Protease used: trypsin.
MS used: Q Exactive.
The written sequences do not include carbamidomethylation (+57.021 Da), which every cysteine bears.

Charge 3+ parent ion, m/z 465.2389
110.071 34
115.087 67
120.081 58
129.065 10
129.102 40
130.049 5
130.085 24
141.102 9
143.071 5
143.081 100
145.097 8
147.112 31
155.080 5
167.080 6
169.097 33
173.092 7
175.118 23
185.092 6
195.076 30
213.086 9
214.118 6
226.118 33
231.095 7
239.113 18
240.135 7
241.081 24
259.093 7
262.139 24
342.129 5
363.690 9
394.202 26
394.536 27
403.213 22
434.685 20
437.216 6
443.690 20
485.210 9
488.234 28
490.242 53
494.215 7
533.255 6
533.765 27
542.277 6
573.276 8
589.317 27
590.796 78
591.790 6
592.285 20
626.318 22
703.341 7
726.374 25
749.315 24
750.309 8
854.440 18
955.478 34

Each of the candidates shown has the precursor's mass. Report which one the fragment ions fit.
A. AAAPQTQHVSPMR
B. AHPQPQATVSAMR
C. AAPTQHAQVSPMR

A
Series b and y, matched ions: 13 for A, 1 for B and 7 for C.

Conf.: secure, 99%
Identified fragments: y1 175.118 | y3 403.213 | y4 490.242 | y5 589.317 | y6 726.374 | y6++ 363.690 | y7 854.440 | y8 955.478 | y9++ 542.277 | y10++ 590.796 | y11++ 626.318 | b2 143.081 | b3 214.118 | y9-NH3++ 533.765 | b8-H2O++ 394.202 | a2 115.087 | internal-AP-CO 141.102 | internal-SP-H2O 167.080 | internal-AP 169.097 | internal-SP 185.092 | internal-PQ 226.118 | internal-AAP 240.135 | internal-PQTQH 592.285 | Imm-H 110.071